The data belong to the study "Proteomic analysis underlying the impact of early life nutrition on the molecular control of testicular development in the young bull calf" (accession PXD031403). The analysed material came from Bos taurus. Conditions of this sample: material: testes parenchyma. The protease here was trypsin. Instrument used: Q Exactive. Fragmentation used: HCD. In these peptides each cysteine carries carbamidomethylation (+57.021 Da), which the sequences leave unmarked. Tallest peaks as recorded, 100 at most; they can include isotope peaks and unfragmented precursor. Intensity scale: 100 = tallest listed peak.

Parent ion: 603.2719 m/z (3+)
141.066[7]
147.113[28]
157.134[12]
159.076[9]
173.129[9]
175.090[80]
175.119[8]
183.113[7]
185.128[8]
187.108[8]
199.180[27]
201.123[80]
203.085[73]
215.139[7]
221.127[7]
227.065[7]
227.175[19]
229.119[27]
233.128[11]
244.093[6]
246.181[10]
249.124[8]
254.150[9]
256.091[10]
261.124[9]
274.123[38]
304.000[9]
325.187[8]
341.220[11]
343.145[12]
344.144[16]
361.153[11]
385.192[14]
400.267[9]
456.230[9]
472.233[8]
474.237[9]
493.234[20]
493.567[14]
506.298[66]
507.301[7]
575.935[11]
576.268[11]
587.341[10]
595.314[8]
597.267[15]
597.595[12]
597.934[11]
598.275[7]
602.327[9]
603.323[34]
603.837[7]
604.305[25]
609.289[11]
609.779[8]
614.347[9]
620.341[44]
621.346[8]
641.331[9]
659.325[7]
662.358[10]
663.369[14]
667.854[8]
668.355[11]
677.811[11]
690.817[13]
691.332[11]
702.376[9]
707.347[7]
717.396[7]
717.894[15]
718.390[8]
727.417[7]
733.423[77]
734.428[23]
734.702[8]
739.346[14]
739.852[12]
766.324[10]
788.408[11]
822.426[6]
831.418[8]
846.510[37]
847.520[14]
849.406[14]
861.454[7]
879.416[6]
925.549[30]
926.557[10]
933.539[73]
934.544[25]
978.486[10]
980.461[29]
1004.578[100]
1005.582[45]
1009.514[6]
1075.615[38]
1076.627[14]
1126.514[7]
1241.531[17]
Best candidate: QDSPYYEHFYM(ox)ALK 0.75
Identified fragments:
* 147.113 = y1
* 227.065 = b2-NH3
* 244.093 = b2
* 493.234 = y11³⁺
* 493.567 = y11³⁺ M+1
* 597.267 = p-H2O³⁺
* 609.289 = y9²⁺
* 641.331 = y5
* 690.817 = y10²⁺
* 707.347 = y11-CH4SO²⁺
* 739.346 = y11²⁺
* 739.852 = y11²⁺ M+1
* 788.408 = y6